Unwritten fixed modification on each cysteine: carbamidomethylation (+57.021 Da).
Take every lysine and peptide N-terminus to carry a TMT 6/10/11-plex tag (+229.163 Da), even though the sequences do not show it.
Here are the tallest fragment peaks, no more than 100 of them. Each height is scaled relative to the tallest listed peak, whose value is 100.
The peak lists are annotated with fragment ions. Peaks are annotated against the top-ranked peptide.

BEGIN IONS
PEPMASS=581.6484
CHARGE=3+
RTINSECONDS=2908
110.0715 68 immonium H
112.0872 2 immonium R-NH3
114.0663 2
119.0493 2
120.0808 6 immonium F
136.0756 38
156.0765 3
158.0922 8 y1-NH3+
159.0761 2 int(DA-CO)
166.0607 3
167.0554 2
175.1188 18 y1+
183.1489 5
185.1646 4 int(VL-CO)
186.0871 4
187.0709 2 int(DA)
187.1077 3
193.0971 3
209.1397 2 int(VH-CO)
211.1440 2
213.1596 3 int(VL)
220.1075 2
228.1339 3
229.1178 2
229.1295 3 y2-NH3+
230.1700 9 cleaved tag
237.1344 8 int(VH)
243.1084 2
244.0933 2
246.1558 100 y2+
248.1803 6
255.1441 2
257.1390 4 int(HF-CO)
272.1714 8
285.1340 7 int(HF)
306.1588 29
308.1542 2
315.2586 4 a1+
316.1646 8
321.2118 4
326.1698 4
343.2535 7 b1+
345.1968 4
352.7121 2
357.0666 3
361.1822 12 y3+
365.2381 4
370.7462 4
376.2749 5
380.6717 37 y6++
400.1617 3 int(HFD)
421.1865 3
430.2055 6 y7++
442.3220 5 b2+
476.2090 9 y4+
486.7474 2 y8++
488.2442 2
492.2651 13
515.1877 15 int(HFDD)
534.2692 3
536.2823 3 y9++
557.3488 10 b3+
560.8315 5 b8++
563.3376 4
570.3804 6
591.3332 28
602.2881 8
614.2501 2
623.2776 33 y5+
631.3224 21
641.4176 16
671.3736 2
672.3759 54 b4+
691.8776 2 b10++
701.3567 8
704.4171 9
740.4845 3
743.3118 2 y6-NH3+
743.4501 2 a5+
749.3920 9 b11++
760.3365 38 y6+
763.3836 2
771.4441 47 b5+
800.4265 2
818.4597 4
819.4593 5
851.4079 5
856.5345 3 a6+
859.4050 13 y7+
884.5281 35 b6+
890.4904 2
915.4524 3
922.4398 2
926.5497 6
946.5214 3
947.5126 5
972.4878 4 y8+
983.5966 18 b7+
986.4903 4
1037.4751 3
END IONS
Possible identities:
- IVDDVLVHFDDAR | 99%
Calculated mass: 1741.9202 Da
Precursor error: +1.8 ppm
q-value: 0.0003
Residues the ladder does not order: none

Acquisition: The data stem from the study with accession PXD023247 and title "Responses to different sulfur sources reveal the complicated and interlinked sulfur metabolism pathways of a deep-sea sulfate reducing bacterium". This sample is of Oceanidesulfovibrio marinus origin. Recorded for this sample: run type: fraction series; strain: CS1; material: cells. The proteins underwent trypsin digestion. Peptides were fragmented with HCD and the spectra were recorded on Q Exactive Plus.